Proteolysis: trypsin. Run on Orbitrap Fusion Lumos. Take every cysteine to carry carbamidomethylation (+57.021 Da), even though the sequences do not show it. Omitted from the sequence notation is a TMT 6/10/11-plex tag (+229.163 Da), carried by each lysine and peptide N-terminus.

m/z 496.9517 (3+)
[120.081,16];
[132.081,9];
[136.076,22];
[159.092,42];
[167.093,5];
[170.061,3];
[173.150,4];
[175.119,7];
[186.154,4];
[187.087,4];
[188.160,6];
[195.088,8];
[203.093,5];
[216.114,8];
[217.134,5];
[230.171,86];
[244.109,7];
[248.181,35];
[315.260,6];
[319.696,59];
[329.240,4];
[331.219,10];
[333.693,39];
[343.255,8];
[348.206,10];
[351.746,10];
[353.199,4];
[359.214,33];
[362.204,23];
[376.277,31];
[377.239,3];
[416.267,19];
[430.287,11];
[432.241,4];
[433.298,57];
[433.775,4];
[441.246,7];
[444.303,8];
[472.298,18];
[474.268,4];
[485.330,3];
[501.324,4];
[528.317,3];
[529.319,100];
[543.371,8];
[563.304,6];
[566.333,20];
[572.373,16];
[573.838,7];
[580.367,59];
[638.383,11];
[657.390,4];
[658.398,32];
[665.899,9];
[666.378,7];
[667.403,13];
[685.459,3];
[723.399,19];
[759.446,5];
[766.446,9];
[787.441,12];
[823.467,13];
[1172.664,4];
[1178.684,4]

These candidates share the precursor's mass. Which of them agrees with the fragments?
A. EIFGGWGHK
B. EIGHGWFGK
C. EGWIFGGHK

Best fit: B
Matched b and y fragment ions: 3 for A, 12 for B and 2 for C.

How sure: firm
Ions assigned:
imm(F)	120.081
imm(W)	159.092
int GH-CO	167.093
int GH	195.088
int GW-CO	216.114
intact tag	230.171
int GW	244.109
a1	331.219
b4^2	333.693
b5-H2O^2	353.199
b1	359.214
b5^2	362.204
y1	376.277
y2-NH3	416.267
y2	433.298
a2	444.303
b2	472.298
a3	501.324
b3	529.319
y3	580.367
a4	638.383
b4	666.378
b5	723.399
y4	766.446
y5	823.467